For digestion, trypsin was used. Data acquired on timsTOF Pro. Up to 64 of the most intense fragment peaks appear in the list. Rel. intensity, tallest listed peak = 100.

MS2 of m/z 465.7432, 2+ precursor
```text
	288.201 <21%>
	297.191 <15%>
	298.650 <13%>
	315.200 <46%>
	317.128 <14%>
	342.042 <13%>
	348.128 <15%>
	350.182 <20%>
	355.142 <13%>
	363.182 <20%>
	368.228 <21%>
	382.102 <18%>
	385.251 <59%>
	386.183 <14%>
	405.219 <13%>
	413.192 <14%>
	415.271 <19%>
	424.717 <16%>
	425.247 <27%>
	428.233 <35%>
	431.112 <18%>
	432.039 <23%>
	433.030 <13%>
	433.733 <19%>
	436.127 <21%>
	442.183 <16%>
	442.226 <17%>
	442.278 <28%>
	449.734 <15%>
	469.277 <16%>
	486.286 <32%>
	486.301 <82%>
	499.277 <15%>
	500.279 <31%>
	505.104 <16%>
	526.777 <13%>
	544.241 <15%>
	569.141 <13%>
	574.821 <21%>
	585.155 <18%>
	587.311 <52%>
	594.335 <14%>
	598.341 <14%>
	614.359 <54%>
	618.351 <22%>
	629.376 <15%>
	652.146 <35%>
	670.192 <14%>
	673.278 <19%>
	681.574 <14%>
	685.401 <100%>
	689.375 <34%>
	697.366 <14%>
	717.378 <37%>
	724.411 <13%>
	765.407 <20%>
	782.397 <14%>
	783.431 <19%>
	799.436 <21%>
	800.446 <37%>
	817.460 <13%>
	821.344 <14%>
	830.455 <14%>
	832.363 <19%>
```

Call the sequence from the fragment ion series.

Precursor m/z 465.7432 at 2+ works out to 929.472 Da neutral mass.

With water plus a proton (19.018) as the starting point, the y ladder from the C-terminus reads:
y2 288.201: +269.183 = perhaps L/I + R (order unknown)
y3 385.251: +97.050 = P
y4 486.301: +101.050 = T
y5 614.359: +128.058 = Q
y6 685.401: +71.042 = A
y7 799.436: +114.035 = N
The whole peptide (MH+) lies 131.04 above the last y ion, matching M

Result: MNAQTP(269.183 Da), incomplete where a mass is shown.

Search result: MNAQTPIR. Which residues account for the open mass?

Gap 269.183 -> IR (269.185)
The whole peptide comes to 929.475 Da, against 929.472 measured.

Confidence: secure, 99%
Ions assigned: y2+ at 288.201, b3+ at 317.128, y3-NH3+ at 368.228, y3+ at 385.251, y4-NH3+ at 469.277, y4+ at 486.301, y5+ at 614.359, y6+ at 685.401, y7+ at 799.436